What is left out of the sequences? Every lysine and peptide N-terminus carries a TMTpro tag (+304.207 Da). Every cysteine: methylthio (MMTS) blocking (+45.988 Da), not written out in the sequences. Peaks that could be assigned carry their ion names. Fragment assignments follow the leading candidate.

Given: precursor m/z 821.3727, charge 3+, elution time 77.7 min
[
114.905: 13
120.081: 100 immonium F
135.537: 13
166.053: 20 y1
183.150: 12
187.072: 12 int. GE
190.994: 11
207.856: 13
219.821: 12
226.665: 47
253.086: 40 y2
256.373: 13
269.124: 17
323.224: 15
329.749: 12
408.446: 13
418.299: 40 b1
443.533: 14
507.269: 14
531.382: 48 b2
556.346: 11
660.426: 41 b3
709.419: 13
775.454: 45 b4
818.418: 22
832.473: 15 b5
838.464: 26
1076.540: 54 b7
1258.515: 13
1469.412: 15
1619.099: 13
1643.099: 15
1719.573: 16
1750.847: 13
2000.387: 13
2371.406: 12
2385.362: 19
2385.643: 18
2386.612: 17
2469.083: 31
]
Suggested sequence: LLEDGEDFNLGDALDSSNSM[Oxidation]
Confidence in the match: 0.90
Elemental formula: C96[13C]7H161N23[15N]2O42S
Theoretical neutral mass: 2461.1127 Da
Precursor mass error: -6.7 ppm
Explained intensity: 46%
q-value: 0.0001
Taxon: Homo sapiens
Measured neutral mass: 2461.096 Da
Cleavage: one end was not made by the enzyme
Order not shown by the fragments: E6-D7, F8-N18

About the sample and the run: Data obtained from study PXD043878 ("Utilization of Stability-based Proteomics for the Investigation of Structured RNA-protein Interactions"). This sample is of Homo sapiens origin. Sample conditions: strain: LNCaP; material: nuclear lysate. The proteins had been digested by trypsin. Acquisition: HCD on Orbitrap Exploris 480.